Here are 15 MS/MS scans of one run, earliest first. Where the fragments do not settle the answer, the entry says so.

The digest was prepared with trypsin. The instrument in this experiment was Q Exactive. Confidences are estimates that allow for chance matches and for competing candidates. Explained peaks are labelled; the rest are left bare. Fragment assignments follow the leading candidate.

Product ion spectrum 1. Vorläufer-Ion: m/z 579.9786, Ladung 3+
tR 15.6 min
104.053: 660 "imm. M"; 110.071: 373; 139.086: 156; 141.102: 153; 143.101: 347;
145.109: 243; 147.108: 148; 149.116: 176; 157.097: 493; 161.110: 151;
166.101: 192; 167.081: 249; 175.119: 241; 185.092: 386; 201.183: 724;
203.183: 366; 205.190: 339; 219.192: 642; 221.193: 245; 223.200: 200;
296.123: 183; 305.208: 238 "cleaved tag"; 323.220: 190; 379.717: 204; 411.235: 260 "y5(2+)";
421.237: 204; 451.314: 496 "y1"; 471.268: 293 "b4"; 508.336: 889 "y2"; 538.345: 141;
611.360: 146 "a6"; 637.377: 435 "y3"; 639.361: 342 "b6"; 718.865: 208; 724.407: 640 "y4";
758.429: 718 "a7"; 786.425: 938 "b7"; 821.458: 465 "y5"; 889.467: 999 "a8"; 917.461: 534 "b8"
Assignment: ISNRPAFMPSEGK(itraq8)
Posterior probability: 50%
Lower-ranked matches: LSNRPAFMPSEGK(itraq8) (prob. 50%)
Neutral mass: 1736.914 Da

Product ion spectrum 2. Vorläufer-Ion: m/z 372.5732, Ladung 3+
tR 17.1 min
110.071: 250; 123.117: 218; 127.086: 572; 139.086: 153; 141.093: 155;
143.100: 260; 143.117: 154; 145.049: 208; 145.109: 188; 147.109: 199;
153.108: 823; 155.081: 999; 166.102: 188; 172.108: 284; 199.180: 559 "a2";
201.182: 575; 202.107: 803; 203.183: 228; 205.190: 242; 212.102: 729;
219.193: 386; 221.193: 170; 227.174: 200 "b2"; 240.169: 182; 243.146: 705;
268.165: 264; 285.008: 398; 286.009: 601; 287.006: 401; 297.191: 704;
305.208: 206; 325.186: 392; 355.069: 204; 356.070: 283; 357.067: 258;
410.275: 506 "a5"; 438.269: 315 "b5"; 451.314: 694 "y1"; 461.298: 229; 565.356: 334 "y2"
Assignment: ILGPGLNK(itraq8)
Posterior probability: 65%
Lower-ranked matches: n/a
Neutral mass: 1114.698 Da

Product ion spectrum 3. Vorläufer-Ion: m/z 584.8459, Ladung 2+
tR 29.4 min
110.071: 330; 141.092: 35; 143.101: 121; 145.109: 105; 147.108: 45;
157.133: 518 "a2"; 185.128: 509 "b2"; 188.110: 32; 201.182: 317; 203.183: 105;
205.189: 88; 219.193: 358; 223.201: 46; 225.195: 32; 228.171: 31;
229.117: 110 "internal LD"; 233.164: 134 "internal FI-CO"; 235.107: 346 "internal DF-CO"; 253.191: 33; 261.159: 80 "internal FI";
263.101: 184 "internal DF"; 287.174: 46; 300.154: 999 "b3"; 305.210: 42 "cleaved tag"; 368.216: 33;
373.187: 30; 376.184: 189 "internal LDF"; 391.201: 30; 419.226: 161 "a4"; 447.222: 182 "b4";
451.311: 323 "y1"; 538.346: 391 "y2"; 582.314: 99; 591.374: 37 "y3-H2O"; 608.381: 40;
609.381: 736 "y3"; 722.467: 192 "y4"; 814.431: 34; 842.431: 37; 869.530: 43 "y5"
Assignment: ALDFIASK(itraq8)
Posterior probability: 99%
Lower-ranked matches: n/a
Formula: C47[13C]7H89N12[15N]O15 | Matched intensity: 72% | Bond coverage: 6 of 7 | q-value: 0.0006 | Neutral mass: 1167.677 Da | Residues the ladder does not order: A1-L2

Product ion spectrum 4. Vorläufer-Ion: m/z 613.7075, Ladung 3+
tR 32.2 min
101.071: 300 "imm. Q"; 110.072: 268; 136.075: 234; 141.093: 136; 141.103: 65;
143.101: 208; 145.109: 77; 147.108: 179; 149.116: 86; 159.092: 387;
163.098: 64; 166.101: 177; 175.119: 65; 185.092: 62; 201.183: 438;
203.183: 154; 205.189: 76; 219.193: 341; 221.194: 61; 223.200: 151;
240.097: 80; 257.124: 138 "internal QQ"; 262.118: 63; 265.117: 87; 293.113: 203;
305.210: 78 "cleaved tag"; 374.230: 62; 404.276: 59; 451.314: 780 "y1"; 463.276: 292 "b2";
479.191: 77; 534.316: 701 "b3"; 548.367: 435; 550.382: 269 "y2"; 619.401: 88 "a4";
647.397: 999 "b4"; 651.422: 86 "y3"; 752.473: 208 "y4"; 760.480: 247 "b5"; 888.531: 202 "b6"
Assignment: (itraq8)-SAALIQQATTVK(itraq8)
Posterior probability: 99%
Lower-ranked matches: n/a
Formula: C67[13C]14H143N21[15N]2O24 | Matched intensity: 51% | Bond coverage: 9 of 11 | Neutral mass: 1838.101 Da | Residues the ladder does not order: S1-A2, Q7-A8

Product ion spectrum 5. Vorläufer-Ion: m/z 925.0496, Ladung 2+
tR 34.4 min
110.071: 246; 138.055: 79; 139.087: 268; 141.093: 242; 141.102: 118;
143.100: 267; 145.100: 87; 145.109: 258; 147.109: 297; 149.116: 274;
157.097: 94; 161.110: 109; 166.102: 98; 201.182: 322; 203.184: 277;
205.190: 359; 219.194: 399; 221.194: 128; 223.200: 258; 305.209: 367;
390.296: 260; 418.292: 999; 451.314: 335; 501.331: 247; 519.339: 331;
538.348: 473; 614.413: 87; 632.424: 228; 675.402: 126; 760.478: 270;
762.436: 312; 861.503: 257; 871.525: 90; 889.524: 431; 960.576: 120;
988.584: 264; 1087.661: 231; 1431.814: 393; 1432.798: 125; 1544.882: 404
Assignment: none found
Neutral mass: 1848.085 Da

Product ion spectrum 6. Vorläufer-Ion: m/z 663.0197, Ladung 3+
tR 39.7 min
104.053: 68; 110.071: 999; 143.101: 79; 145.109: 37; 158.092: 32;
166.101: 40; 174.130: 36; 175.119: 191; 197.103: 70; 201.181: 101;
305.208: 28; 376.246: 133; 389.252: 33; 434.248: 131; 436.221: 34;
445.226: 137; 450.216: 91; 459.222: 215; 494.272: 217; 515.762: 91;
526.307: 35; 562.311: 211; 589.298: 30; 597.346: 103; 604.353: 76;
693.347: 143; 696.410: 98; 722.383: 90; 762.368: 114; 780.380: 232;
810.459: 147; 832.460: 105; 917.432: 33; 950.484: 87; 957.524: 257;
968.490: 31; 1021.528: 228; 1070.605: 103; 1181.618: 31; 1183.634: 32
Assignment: not identified
Neutral mass: 1986.037 Da

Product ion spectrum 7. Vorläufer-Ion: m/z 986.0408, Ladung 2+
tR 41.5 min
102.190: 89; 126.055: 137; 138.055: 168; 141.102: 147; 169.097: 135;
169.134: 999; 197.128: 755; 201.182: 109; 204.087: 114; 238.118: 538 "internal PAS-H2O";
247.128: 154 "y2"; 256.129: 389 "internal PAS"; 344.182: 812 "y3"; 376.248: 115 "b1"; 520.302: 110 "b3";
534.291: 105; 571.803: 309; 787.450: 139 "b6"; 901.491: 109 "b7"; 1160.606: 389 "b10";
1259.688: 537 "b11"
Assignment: (itraq8)-ASGPGLNTTGVPASLPVE
Posterior probability: 90%
Lower-ranked matches: n/a
Formula: C79[13C]7H143N22[15N]O29 | Matched intensity: 52% | Bond coverage: 8 of 17 | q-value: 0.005 | Neutral mass: 1970.067 Da | Residues the ladder does not order: S2-G3, P4-L6, T8-G10, P12-L15, V17-E18

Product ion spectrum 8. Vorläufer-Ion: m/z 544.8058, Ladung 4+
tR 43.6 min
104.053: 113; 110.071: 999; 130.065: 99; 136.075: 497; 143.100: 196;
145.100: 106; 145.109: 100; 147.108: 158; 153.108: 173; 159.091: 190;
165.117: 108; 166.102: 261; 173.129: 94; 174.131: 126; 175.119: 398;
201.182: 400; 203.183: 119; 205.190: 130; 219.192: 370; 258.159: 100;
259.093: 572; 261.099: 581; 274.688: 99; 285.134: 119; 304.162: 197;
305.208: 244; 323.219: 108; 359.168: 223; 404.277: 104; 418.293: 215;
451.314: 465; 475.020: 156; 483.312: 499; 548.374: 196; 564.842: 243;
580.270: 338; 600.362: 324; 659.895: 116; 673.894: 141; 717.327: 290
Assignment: unidentified
Neutral mass: 2175.194 Da

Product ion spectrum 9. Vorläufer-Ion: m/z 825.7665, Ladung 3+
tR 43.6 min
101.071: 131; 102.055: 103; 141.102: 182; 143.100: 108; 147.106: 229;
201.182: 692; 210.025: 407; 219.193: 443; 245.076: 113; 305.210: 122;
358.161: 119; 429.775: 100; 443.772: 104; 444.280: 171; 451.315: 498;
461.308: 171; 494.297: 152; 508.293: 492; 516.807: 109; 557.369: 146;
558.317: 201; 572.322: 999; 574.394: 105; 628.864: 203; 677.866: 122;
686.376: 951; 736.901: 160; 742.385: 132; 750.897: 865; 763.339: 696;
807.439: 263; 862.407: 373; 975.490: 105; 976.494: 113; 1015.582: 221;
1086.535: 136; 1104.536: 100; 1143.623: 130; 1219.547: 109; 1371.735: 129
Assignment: unidentified
Neutral mass: 2474.278 Da

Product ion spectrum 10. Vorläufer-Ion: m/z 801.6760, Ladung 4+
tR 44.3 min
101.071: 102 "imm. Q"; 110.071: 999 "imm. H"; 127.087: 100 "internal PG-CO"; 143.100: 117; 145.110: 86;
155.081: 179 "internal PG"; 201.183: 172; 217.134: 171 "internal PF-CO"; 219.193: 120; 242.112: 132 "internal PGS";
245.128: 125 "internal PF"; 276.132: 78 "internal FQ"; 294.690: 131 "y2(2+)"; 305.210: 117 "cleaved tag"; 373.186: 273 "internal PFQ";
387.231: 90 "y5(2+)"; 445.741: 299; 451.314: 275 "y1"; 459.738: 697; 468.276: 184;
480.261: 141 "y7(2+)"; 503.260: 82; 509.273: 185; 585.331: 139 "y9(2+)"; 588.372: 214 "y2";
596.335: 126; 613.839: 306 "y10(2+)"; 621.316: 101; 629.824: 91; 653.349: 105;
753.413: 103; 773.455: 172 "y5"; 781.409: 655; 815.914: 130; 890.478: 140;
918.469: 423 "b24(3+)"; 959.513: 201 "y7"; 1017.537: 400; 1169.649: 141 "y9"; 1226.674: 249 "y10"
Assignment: YK(itraq8)GQHVPGSPFQFTVGPLGEGGAHK(itraq8)
Posterior probability: 80%
Lower-ranked matches: n/a
Neutral mass: 3202.675 Da

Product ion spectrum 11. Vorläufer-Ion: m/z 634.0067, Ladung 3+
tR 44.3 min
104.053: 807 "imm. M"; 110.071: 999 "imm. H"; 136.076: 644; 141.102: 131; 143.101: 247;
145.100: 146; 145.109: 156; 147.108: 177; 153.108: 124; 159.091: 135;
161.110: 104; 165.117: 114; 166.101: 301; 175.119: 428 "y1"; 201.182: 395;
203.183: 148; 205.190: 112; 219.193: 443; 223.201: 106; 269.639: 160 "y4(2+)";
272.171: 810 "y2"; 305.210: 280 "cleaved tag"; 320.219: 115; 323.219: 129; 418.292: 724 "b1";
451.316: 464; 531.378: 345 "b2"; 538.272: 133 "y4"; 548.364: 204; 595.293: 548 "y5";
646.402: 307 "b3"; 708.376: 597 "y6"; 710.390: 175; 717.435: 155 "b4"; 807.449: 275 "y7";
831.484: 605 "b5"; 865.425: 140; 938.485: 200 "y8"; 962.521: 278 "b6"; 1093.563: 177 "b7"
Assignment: (itraq8)-LIN(deam)ANMMVLGHEPR
Posterior probability: 98%
Lower-ranked matches: n/a
Formula: C75[13C]7H138N23[15N]O23S2 | Matched intensity: 62% | Bond coverage: 12 of 13 | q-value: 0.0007 | Neutral mass: 1898.998 Da | Residues the ladder does not order: H11-E12

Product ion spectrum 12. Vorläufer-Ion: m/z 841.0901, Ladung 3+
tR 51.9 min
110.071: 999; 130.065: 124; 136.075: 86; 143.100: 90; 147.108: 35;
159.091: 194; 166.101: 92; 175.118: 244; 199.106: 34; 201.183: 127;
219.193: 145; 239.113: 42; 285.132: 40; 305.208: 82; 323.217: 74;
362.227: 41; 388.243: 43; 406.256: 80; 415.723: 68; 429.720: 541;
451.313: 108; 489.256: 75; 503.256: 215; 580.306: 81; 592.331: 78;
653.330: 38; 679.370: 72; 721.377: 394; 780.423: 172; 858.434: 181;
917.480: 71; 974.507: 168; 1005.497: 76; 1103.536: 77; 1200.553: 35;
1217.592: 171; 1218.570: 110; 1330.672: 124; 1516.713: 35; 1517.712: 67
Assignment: no reliable match
Neutral mass: 2520.248 Da

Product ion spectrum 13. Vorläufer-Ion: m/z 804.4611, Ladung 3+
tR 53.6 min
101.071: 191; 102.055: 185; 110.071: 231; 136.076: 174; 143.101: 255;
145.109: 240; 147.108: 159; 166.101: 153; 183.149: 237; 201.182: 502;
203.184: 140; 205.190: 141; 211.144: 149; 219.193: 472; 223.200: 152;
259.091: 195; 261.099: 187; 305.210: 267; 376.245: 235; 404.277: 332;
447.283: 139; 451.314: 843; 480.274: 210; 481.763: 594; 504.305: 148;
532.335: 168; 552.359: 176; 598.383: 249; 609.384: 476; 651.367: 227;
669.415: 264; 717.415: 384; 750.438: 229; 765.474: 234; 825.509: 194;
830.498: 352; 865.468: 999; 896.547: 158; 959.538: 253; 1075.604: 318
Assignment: unassigned
Neutral mass: 2410.361 Da

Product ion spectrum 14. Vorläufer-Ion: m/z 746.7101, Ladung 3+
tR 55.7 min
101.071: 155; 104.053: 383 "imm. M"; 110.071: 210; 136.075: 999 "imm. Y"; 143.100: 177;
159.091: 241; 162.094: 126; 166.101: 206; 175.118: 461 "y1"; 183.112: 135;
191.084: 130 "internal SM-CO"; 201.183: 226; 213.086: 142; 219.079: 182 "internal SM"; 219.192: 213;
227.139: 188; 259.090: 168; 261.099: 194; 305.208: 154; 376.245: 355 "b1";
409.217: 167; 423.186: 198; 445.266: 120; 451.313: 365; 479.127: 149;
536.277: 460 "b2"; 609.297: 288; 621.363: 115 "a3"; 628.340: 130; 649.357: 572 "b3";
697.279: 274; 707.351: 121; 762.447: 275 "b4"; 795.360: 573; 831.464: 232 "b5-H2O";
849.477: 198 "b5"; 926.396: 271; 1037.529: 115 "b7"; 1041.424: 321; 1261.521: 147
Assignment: (itraq8)-AC(cam)LISMGYDLGEVEFAR with an M+3 precursor
Posterior probability: 90%
Lower-ranked matches: n/a
Formula: C91[13C]7H155N24[15N]O30S2 | Matched intensity: 44% | Bond coverage: 7 of 16 | Neutral mass: 2237.108 Da (M+3 peak) | Residues the ladder does not order: M6-G7, Y8-A16

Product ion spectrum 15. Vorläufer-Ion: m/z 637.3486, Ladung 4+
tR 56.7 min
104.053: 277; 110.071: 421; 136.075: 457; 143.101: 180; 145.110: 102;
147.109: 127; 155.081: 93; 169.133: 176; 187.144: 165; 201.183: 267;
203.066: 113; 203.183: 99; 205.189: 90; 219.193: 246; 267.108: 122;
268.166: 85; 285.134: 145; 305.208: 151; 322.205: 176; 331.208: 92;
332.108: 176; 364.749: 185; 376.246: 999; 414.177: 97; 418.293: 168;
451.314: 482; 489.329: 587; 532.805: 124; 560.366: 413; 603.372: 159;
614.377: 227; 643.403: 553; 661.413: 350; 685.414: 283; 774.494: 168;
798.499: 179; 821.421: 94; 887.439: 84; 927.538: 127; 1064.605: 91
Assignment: none found
Neutral mass: 2545.365 Da